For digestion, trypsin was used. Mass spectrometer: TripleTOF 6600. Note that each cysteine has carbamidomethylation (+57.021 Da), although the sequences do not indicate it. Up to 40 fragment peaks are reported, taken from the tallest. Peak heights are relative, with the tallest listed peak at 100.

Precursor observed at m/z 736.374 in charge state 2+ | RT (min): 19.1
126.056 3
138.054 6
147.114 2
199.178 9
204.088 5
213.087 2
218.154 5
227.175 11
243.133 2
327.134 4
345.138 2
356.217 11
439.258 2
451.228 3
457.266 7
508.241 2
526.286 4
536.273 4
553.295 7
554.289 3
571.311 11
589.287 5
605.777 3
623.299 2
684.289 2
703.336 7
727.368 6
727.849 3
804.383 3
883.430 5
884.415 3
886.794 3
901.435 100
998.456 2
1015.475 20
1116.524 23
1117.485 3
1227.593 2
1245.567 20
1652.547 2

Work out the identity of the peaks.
{"147.114": "y_1", "218.154": "y_2", "589.287": "y_5", "703.336": "y_6", "804.383": "y_7", "901.435": "y_8", "451.228": "y_8²⁺", "1015.475": "y_9", "508.241": "y_9²⁺", "1116.524": "y_10", "1245.567": "y_11", "623.299": "y_11²⁺", "227.175": "b_2", "356.217": "b_3", "457.266": "b_4", "571.311": "b_5", "883.430": "y_8-H2O", "884.415": "y_8-NH3", "998.456": "y_9-NH3", "439.258": "b_4-H2O", "553.295": "b_5-H2O", "554.289": "b_5-NH3", "199.178": "a_2", "727.368": "prec-H2O²⁺", "727.849": "prec-NH3²⁺", "243.133": "LE internal", "345.138": "ETN internal", "684.289": "PTNENQ internal"}

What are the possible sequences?
1) LLETNPTNENQAK: 99%

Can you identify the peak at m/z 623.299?
m/z 623.299, ion y_11²⁺, the last 11 residues (ETNPTNENQAK), charge 2+.

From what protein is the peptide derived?
Coatomer subunit alpha (CEY00_Acc11132, A0A2R6R1I4), residues 1121 to 1133 (not unique: other genes encoding it, 2).

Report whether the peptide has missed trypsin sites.
No site was missed.

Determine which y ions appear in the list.
y1, y2, y5, y6, y7, y8, y9, y10 and y11.